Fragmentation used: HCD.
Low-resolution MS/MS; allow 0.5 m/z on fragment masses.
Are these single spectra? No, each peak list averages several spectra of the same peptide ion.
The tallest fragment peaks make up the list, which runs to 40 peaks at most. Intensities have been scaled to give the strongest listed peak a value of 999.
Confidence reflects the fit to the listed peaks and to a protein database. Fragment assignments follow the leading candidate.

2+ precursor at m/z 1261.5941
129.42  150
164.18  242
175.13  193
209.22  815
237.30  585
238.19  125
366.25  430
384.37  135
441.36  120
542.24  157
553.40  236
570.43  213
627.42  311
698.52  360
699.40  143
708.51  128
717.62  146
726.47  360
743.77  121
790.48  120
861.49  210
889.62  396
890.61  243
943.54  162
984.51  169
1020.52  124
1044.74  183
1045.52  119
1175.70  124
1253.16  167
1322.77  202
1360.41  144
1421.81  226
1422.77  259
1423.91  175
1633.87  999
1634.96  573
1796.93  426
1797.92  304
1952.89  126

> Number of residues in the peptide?
22 residues.

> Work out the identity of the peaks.
175.13 is y1 | 553.40 is y5 | 943.54 is y8 | 1044.74 is y9 | 1175.70 is y10 | 1322.77 is y11 | 1421.81 is y12 | 1633.87 is y14 | 1796.93 is y15 | 237.30 is b2 | 384.37 is b3 | 441.36 is b4 | 570.43 is b5 | 627.42 is b6 | 726.47 is b7 | 889.62 is b8 | 790.48 is b14++ | 366.25 is b3-H2O | 708.51 is b7-H2O | 209.22 is a2 | 698.52 is a7 | 861.49 is a8 | 1952.89 is y17 or b17-NH3 | 890.61 is b8 13C | 1634.96 is y14 13C | 1797.92 is y15 13C

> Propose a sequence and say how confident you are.
#1 HVFGEGVYPDVFMTNLYYGGTR - secure, 99%